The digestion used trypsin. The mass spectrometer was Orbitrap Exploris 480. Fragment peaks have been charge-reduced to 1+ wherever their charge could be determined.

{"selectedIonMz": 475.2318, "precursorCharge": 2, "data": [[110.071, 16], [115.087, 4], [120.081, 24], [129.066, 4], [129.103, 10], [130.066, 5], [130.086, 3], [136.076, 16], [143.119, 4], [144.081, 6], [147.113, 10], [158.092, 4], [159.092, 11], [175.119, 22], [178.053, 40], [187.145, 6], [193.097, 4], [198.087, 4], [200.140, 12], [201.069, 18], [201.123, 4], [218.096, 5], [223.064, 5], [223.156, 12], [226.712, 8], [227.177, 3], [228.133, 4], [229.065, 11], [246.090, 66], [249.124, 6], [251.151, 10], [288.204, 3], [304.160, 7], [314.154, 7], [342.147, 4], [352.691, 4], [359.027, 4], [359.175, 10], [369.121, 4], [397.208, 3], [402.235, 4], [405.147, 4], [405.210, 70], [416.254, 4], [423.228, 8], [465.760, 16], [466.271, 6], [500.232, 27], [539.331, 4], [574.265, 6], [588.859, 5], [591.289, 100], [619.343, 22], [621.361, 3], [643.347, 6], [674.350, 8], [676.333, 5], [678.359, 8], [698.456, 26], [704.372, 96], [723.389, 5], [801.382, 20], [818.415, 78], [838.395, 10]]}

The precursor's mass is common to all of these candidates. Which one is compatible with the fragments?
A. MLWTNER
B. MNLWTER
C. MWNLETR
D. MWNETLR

Candidate B.

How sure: 99%
Peak assignments: y4 (591.289), y5 (704.372), y6 (818.415), y3 (405.210), b2 (246.090), y1 (175.119), y6-NH3 (801.382), internal NL-CO (200.140), imm W (159.092), b2-NH3 (229.065), b3 (359.175), y2 (304.160), y4-NH3 (574.265), a2 (218.096), y1-NH3 (158.092), y5++ (352.691), internal NL (228.133), b3-NH3 (342.147)